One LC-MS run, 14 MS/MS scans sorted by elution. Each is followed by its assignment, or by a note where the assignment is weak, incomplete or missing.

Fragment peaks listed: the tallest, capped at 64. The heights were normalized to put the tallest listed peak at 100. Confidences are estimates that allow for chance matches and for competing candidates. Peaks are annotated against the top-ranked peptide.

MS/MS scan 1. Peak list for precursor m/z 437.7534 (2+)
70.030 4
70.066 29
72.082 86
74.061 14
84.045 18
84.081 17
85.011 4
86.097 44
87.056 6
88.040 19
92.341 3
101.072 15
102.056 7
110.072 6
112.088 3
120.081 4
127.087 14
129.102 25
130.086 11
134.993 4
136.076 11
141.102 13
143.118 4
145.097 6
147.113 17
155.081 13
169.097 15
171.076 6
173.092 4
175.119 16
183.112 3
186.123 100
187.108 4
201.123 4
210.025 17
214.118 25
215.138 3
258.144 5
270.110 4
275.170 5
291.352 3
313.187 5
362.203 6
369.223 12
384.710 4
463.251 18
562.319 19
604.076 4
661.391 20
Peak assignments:
ion	m/z
y1 +K	147.113
y2 +Q	275.170
y3 +S	362.203
y4 +T	463.251
y5 +V	562.319
y6 +V	661.391
b2 +NV	214.118
b3 +V	313.187
y1-18	129.102
y1-17	130.086
y2-17	258.144
a1	87.056
a2	186.123
int. VT-18	183.112
int. VT	201.123
immonium V	72.082
immonium T	74.061
immonium Q-17	84.045
immonium K-17	84.081
immonium Q	101.072
Candidate peptides:
* NVVVTSQK, probability 99%
Formula: C37H67N11O13
Precursor mass error: +0.3 ppm
Protein: Apolipoprotein Bb, tandem duplicate 1 isoform X1 (apobb.1, A0A8M2B7H0)
Species: Danio rerio
Neutral mass: 873.492 Da
Order not shown by the fragments: N1-V2

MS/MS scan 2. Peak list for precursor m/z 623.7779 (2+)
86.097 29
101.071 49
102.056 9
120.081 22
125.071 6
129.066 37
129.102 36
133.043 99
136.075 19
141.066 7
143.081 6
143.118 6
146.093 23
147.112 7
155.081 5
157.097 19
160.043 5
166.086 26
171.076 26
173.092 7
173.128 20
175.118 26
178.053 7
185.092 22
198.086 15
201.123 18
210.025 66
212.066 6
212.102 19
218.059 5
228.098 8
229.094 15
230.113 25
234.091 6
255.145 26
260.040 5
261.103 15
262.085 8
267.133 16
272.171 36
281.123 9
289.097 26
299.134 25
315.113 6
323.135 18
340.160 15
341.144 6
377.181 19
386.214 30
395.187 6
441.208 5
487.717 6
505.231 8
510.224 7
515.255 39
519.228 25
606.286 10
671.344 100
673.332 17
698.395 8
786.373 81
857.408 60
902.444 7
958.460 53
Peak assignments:
ion	m/z
y1 +R	175.118
y2 +P	272.171
y3 +N	386.214
y4 +E	515.255
y6 +GV	671.344
y7 +D	786.373
y8 +A	857.408
y9 +T	958.460
b2 +AG	129.066
b3 +C(cam)	289.097
y2-17	255.145
a2	101.071
a3	261.103
int. GV-28	129.102
int. TA-18	155.081
int. GV	157.097
int. TA	173.092
int. NP	212.102
int. GC(cam)	218.059
int. C(cam)T-28	234.091
int. C(cam)T	262.085
int. ENP-18	323.135
int. ENP	341.144
immonium E	102.056
immonium C(cam)	133.043
Candidate peptides:
* AGC(cam)TADGVENPR, probability 99%
Formula: C48H79N17O20S
Precursor mass error: +0.4 ppm
Neutral mass: 1245.541 Da
Order not shown by the fragments: A1-G2, G7-V8

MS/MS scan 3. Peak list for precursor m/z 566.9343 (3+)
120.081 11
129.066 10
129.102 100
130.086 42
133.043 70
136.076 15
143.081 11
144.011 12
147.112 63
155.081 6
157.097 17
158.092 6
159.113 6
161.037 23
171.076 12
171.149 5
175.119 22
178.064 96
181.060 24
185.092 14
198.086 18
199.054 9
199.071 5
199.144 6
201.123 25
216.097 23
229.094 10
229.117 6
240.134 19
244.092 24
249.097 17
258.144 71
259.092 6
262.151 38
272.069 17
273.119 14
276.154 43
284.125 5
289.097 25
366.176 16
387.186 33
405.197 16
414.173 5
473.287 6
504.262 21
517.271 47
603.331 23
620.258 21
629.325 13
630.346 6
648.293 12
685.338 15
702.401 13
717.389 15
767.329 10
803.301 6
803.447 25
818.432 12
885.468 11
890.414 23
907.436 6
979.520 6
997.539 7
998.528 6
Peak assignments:
ion	m/z
y1 +K	147.112
y2 +E	276.154
y3 +E	405.197
y4 +V	504.262
y5 +V	603.331
y6 +V	702.401
y7 +T	803.447
y9 +GH	997.539
b2 +C(cam)Q	289.097
y1-18	129.102
y1-17	130.086
y2-18	258.144
y3-18	387.186
y9-18	979.520
b2-17	272.069
a1	133.043
int. GGN	229.094
Candidate peptides:
* C(cam)QGGNNAGHTVVVEEK, probability 99%
Formula: C68H111N23O26S
Precursor mass error: +1.1 ppm
Protein: Adenylosuccinate synthetase isozyme 1 (adss1, Q6NSN5)
Species: Danio rerio
Neutral mass: 1697.781 Da
Order not shown by the fragments: C1-Q2, G3-A7, G8-H9

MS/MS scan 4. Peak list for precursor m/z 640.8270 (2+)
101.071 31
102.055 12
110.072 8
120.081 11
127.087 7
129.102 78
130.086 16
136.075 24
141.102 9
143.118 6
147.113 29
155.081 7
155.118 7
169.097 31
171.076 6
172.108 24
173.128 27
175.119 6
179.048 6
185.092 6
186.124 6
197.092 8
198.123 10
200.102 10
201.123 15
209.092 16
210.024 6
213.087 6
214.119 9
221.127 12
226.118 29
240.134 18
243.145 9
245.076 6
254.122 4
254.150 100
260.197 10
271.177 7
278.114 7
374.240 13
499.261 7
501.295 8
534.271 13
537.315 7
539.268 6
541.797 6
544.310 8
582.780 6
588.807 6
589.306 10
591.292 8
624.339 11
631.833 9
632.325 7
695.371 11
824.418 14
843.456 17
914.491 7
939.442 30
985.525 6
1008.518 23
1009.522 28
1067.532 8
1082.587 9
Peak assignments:
ion	m/z
y1 +K	147.113
y2 +L	260.197
y3 +N	374.240
y5 +SY	624.339
y6 +A	695.371
y7 +E	824.418
y8 +D	939.442
y9 +K	1067.532
y9(2+)	534.271
y10(2+) +N	591.292
b2 +VN	214.119
y1-18	129.102
y1-17	130.086
y10-17(2+)	582.780
b2-17	197.092
a2	186.124
immonium E	102.055
immonium Y	136.075
Candidate peptides:
* VNKDEASYNLK, probability 99%
Formula: C55H89N15O20
Precursor mass error: -1.1 ppm
Protein: Carcinoembryonic antigen-related cell adhesion molecule 5 (si:ch211-264f5.6, E9QJI4)
Species: Danio rerio
Neutral mass: 1279.639 Da
Order not shown by the fragments: S7-Y8

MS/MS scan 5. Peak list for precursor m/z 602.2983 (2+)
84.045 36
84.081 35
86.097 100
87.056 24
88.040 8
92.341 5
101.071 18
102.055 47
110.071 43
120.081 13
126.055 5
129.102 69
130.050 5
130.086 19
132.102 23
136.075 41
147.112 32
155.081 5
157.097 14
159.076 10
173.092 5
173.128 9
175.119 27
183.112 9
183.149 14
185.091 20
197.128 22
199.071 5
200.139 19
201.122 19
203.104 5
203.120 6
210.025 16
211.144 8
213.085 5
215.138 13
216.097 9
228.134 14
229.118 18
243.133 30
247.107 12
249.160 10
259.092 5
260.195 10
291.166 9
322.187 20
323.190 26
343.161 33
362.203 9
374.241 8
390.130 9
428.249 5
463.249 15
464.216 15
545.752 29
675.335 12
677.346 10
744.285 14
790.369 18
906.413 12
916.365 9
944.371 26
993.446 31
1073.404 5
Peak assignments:
ion	m/z
y1 +K	147.112
y3 +GS	291.166
y4 +A	362.203
y5 +T	463.249
y7 +DV	677.346
y9 +ND	906.413
y10 +S	993.446
y11(2+) +P	545.752
b2 +LP	211.144
y1-18	129.102
y1-17	130.086
a2	183.149
int. AGS	216.097
immonium K-17	84.081
immonium L/I	86.097
immonium N	87.056
immonium D	88.040
Candidate peptides:
* LPSNDDVTAGSK, probability 99%
Formula: C49H82N14O21
Precursor mass error: +3.4 ppm
Protein: G patch domain-containing 8 (gpatch8, I3IS56)
Species: Danio rerio
Neutral mass: 1202.582 Da
Order not shown by the fragments: N4-D5, D6-V7, G10-S11

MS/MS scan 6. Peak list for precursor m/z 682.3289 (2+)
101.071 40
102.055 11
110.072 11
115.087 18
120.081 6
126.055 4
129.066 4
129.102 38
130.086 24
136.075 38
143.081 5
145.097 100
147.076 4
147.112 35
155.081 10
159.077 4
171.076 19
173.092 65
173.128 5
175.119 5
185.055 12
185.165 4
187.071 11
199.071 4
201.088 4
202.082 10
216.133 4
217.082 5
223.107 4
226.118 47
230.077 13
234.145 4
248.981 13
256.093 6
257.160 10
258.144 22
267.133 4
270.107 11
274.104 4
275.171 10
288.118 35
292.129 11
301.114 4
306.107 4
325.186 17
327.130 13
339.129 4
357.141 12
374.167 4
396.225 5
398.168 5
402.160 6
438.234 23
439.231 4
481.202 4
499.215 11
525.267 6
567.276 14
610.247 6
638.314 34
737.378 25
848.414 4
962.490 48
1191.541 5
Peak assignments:
ion	m/z
y1 +K	147.112
y2 +Q	275.171
y3 +Y	438.234
y4 +E	567.276
y5 +A	638.314
y6 +V	737.378
y8 +PQ	962.490
b2 +TA	173.092
b3 +D	288.118
b4 +N	402.160
b5 +P	499.215
y1-18	129.102
y1-17	130.086
y2-18	257.160
y2-17	258.144
y7-17	848.414
b2-18	155.081
b3-18	270.107
b5-18	481.202
b6-17	610.247
a2	145.097
a4	374.167
int. AD-28	159.077
int. AD	187.071
int. AE	201.088
int. DN-28	202.082
int. PQ	226.118
int. DN	230.077
int. YQ	292.129
int. ADN	301.114
int. PQV	325.186
int. DNP	327.130
int. PQVA	396.225
int. ADNP	398.168
int. NPQV	439.231
int. PQVAE	525.267
immonium Q	101.071
immonium E	102.055
immonium Y	136.075
Candidate peptides:
* TADNPQVAEYQK, probability 99%
Formula: C58H90N16O22
Precursor mass error: +1.2 ppm
Protein: Hypoxia up-regulated protein 1 (hyou1, Q7ZUW2)
Species: Danio rerio
Neutral mass: 1362.643 Da
Order not shown by the fragments: T1-A2

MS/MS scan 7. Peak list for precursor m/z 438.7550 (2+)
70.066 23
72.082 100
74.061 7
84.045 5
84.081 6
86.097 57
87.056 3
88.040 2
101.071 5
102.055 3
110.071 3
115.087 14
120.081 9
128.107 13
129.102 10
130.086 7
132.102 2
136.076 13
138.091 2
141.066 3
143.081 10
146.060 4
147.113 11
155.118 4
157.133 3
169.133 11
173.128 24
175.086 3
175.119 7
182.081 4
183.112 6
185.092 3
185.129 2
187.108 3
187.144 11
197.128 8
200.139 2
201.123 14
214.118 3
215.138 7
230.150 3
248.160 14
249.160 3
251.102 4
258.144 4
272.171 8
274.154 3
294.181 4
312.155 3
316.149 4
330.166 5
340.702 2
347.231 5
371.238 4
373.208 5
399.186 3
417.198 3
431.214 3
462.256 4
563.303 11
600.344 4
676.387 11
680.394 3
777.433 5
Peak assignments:
ion	m/z
y1 +K	147.113
y2 +T	248.160
y3 +V	347.231
y4 +D	462.256
y5 +T	563.303
y6 +L	676.387
y7 +T	777.433
b2 +VT	201.123
y1-18	129.102
y1-17	130.086
y2-18	230.150
b2-18	183.112
a2	173.128
int. TL-28	187.144
int. TL-18	197.128
int. TL	215.138
int. LTD-18	312.155
int. TDV	316.149
int. LTD	330.166
int. TDVT	417.198
int. TLTD	431.214
immonium V	72.082
immonium T	74.061
immonium K-17	84.081
immonium L/I	86.097
immonium D	88.040
Candidate peptides:
* VTLTDVTK, probability 50%
* VTITDVTK, probability 50%
I/L variants: identical fragment masses.
Neutral mass: 875.495 Da

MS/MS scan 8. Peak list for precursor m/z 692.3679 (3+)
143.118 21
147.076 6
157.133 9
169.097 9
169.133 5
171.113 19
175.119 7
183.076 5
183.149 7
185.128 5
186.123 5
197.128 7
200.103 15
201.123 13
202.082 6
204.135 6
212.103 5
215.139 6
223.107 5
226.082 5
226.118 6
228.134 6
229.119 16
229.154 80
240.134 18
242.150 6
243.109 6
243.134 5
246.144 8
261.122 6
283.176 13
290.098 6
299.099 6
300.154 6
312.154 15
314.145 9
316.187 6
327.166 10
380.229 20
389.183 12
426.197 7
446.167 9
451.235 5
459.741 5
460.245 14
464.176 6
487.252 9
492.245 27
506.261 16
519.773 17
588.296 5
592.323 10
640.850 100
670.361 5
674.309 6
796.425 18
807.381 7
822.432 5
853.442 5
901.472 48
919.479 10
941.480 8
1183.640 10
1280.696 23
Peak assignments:
ion	m/z
y1 +R	175.119
y8	901.472
y8(2+)	451.235
y11 +PGK	1183.640
y11(2+)	592.323
y12 +P	1280.696
y12(2+)	640.850
y15(2+) +PVD	796.425
y16(2+) +N	853.442
b2 +AV	171.113
b3 +A	242.150
a2	143.118
int. PGK	283.176
int. PVD	312.154
int. AQN	314.145
int. PPGK	380.229
int. NPVD	426.197
int. PVDPP	506.261
Candidate peptides:
* AVAQNPVDPPGKPEVTNVSR, probability 90%
Formula: C89H147N27O30
Precursor mass error: +0.6 ppm
Protein: Titin isoform X1 (ttn.1, A0AC58GHJ4)
Species: Danio rerio
Neutral mass: 2074.082 Da
Order not shown by the fragments: A1-V2, P6-D8, P10-K12, P13-S19

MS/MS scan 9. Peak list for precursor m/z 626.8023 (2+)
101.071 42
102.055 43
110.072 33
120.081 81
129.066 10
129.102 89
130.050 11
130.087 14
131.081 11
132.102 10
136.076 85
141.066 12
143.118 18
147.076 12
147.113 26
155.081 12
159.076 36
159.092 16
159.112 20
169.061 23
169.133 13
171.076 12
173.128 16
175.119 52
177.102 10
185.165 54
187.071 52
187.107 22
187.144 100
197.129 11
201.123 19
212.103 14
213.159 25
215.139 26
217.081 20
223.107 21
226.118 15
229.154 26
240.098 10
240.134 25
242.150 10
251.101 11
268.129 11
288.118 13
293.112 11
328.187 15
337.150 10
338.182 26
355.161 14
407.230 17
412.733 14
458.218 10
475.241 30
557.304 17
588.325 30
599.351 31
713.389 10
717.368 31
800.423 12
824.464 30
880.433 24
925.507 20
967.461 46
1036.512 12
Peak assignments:
ion	m/z
y1 +R	175.119
y2 +Y	338.182
y3 +H	475.241
y4 +I	588.325
y5 +E	717.368
y6 +Y	880.433
y7 +S	967.461
b2 +EG	187.071
b8(2+)	458.218
b2-18	169.061
b3-18	268.129
b4-18	355.161
a1	102.055
a2	159.076
immonium H	110.072
immonium Y	136.076
Candidate peptides:
* EGVSYEIHYR, probability 99%
Formula: C56H81N15O18
Precursor mass error: +1.3 ppm
Protein: Ependymin (epdl2, F1R8R9)
Species: Danio rerio
Neutral mass: 1251.590 Da
Order not shown by the fragments: E1-G2
Another precursor seems to contribute: VLDTPGAPQNLK [z=2] - y1 147.113, b2 213.159, b3 328.187, y5 599.351, y8 824.464, y9 925.507

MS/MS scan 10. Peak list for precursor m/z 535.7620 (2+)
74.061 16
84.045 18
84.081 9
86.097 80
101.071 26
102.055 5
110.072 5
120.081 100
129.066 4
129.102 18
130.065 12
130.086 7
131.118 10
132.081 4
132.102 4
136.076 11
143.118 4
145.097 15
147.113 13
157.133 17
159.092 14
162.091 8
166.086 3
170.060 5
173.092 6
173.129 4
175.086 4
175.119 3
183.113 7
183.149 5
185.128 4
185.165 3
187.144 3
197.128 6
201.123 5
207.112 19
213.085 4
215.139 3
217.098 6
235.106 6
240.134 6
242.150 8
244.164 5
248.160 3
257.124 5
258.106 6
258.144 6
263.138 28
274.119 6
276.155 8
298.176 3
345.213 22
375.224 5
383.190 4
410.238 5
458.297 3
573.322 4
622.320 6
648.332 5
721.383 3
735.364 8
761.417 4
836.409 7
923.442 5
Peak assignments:
ion	m/z
y1 +K	147.113
y2 +E	276.155
y3 +V	375.224
y5 +SW	648.332
y6 +S	735.364
y7 +T	836.409
y8 +S	923.442
b2 +FS	235.106
y1-18	129.102
y1-17	130.086
y2-18	258.144
b2-18	217.098
a2	207.112
immonium T	74.061
immonium E-18	84.045
immonium K-17	84.081
immonium E	102.055
immonium F	120.081
immonium W	159.092
Candidate peptides:
* FSTSSWVEK, probability 99%
Formula: C49H71N11O16
Precursor mass error: +1.3 ppm
Protein: Neutral alpha-glucosidase AB (ganabb, F1Q6Z9)
Species: Danio rerio
Neutral mass: 1069.509 Da
Order not shown by the fragments: S5-W6

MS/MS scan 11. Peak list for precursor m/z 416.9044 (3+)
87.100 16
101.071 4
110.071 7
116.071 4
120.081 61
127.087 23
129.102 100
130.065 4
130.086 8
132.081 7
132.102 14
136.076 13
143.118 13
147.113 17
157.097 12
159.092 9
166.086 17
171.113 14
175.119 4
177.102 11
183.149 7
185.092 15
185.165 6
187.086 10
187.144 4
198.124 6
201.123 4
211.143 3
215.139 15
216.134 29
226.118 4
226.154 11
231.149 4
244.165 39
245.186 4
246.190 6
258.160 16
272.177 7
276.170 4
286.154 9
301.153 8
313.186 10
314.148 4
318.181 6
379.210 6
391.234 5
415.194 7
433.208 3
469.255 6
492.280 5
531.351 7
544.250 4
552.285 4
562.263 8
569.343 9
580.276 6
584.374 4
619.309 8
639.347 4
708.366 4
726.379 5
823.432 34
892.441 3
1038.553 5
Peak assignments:
ion	m/z
y1 +K	147.113
y2 +P	244.165
y3 +F	391.234
y4 +T	492.280
y5 +F	639.347
y6 +S	726.379
y7 +P	823.432
y9 +SK	1038.553
b2 +LP	211.143
b7(2+)	379.210
y1-18	129.102
y1-17	130.086
y2-18	226.154
y6-18	708.366
a2	183.149
int. PSK	313.186
int. PSFT	433.208
int. PSFTF	580.276
immonium F	120.081
Candidate peptides:
* LPSKPSFTFPK, probability 99%
Formula: C61H93N13O15
Precursor mass error: -0.0 ppm
Protein: Chondroitin sulfate proteoglycan 5 isoform X1 (cspg5a, A0A8M3B1Y9)
Species: Danio rerio
Neutral mass: 1247.691 Da
Order not shown by the fragments: L1-P2, S3-K4

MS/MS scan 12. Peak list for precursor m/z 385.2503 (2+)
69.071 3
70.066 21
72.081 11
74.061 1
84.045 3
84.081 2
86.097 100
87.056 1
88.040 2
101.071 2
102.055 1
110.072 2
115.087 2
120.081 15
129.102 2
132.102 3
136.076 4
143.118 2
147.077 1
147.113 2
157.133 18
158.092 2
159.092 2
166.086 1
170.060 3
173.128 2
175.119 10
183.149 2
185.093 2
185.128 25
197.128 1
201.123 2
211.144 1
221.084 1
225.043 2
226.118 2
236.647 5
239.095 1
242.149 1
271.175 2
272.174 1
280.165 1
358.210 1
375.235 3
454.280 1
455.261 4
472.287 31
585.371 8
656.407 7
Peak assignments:
ion	m/z
y1 +R	175.119
y3 +VT	375.235
y4 +P	472.287
y4(2+)	236.647
y5 +L	585.371
y6 +A	656.407
b2 +LA	185.128
y1-17	158.092
y3-17	358.210
y4-18	454.280
y4-17	455.261
a2	157.133
int. VT-28	173.128
int. LP-28	183.149
int. PV	197.128
int. VT	201.123
int. LP	211.144
immonium P	70.066
immonium V	72.081
immonium T	74.061
immonium L/I	86.097
Candidate peptides:
* LALPVTR, probability 45%
* IAIPVTR, probability 45%
I/L variants: identical fragment masses.
Neutral mass: 768.486 Da

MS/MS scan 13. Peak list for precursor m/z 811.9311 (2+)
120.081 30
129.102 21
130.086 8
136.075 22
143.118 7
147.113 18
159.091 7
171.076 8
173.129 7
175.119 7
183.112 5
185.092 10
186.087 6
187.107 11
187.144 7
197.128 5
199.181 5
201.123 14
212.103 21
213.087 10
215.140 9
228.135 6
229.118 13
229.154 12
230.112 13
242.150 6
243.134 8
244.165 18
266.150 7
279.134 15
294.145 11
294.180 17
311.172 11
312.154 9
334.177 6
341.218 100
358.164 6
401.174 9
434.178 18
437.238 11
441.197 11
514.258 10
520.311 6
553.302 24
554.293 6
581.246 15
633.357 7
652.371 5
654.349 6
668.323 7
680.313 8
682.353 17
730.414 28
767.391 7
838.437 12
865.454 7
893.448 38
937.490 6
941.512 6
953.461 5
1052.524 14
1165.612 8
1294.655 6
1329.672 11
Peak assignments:
ion	m/z
y1 +K	147.113
y2 +F	294.180
y5 +PLE	633.357
y6 +P	730.414
y8 +PN	941.512
b3 +RDE	401.174
b4 +L	514.258
b6 +PA	682.353
b8 +PN	893.448
b12	1329.672
y1-18	129.102
y1-17	130.086
a8	865.454
int. PAP	266.150
int. PPLE	437.238
immonium F	120.081
Candidate peptides:
* RDELPAPNPPLEFK, probability 99%
Formula: C74H115N19O22
Precursor mass error: +0.8 ppm
Protein: ATPase H+ transporting accessory protein 1a precursor (atp6ap1a, F1R9A7)
Species: Danio rerio
Neutral mass: 1621.848 Da
Order not shown by the fragments: R1-E3, P5-A6, P7-N8, P10-E12

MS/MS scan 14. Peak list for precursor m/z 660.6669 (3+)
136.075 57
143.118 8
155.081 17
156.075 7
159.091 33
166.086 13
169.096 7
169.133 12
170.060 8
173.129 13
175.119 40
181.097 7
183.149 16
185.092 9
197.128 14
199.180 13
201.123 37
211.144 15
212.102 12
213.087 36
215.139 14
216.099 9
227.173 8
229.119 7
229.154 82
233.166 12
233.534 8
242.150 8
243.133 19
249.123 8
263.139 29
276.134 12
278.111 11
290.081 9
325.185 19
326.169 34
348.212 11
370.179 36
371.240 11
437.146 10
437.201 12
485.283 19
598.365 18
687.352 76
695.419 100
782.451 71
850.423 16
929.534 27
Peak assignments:
ion	m/z
y1 +R	175.119
y3 +PV	371.240
y4 +N	485.283
y5 +L	598.365
y6 +P	695.419
y6(2+)	348.212
y7 +S	782.451
b2-18	155.081
int. PLN	325.185
int. PDI	326.169
immonium Y	136.075
Candidate peptides:
* ATEPDIYNFFSPLNPVR, probability 90%
Formula: C92H134N22O27
Precursor mass error: -0.0 ppm
Protein: Heterogeneous nuclear ribonucleoprotein H1,-like (hnrnph1l, F1QFJ8)
Species: Danio rerio
Neutral mass: 1978.979 Da
Order not shown by the fragments: A1-F10, P15-V16

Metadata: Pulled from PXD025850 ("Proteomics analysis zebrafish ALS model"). This one is from Danio rerio. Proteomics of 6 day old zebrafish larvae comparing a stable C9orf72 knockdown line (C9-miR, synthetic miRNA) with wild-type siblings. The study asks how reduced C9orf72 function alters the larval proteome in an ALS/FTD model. Conditions of this sample: material: whole larvae; time: 6 days post fertilization. Protein cleavage by trypsin. Source instrument: Q Exactive.